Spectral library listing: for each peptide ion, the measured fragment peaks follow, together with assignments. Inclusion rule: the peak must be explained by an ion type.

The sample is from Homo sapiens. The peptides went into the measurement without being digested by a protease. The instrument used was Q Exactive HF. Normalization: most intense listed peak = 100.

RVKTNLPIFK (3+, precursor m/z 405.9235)
120.081 31 = b(2)-NH3++; 129.103 42 = y(1)-H2O; 130.087 17 = y(1)-NH3; 147.113 24 = y(1); 183.150 19 = internal LP-CO; 211.145 18 = internal LP; 228.183 4 = a(2); 256.178 9 = b(2); 276.171 6 = y(2)-H2O; 294.182 53 = y(2)
358.214 9 = internal PIF; 384.273 12 = b(3); 457.325 3 = a(4); 467.310 6 = b(4)-H2O; 485.321 11 = b(4); 504.320 86 = y(4); 582.338 32 = b(5)-NH3; 599.364 32 = b(5); 617.404 7 = y(5); 684.454 100 = a(6)
694.439 11 = b(6)-H2O; 695.423 24 = b(6)-NH3; 712.449 35 = b(6); 731.448 5 = y(6); 792.474 14 = b(7)-NH3; 809.502 49 = b(7); 894.591 57 = a(8); 905.559 5 = b(8)-NH3; 922.586 23 = b(8); 1215.760 68 = precursor
Estimated confidence: very strong, 99%